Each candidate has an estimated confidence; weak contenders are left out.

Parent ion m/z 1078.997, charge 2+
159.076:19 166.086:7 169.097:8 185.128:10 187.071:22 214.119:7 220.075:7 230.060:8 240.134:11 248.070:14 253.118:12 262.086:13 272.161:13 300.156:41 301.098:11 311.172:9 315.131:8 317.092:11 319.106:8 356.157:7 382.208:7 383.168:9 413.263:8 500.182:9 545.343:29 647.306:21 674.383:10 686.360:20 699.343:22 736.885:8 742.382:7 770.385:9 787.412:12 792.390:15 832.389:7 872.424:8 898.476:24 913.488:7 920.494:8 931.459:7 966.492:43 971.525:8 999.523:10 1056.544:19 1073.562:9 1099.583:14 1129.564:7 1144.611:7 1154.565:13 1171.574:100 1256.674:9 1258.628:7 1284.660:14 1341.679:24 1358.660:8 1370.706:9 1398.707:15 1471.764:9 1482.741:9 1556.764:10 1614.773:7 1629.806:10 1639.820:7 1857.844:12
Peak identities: 166.086 = y1 | 253.118 = y2 | 500.182 = y4 | 1857.844 = y19 | 187.071 = b2 | 300.156 = b3 | 699.343 = b7 | 770.385 = b8 | 898.476 = b9 | 999.523 = b10 | 1056.544 = b11 | 1171.574 = b12 | 1284.660 = b13 | 1341.679 = b14 | 1398.707 = b15 | 1556.764 = b17 | 1639.820 = b18-H2O | 159.076 = a2 | 272.161 = a3 | 742.382 = a8 | 971.525 = a10 | 1370.706 = a15 | 185.128 = AI internal | 220.075 = C(cam)S-CO internal | 230.060 = C(cam)S-H2O internal | 248.070 = C(cam)S internal | 262.086 = TC(cam) internal | 301.098 = GTC(cam)-H2O internal | 319.106 = GTC(cam) internal | 413.263 = GRAK internal
Putative peptide: DAIADGRAKTGDLGGTGTC(cam)SSF, probability 0.99
Molecular formula: C87H141N27O35S
Theoretical neutral mass: 2155.9804 Da
Cleavages seen: 15 of 21
Organism: Caenorhabditis elegans
Order not shown by the fragments: D1-A2, A4-R7, T16-G17, C19-S20

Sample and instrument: Organism of origin: Caenorhabditis elegans. Conditions of this sample: strain: syp-4::ha(ie29); gfp::cosa-1(meIs8); genotype: HA-tagged SYP-4, GFP-tagged COSA-1; material: meiotic nuclei from germline; time: young adult (48 hours after L1); medium: peptone-enriched nematode growth medium with E. coli OP50; treatment: bait: anti-HA antibody (SYP-4::HA); extract: anti-HA immunoprecipitation, in-gel digestion. The digest was prepared with chymotrypsin.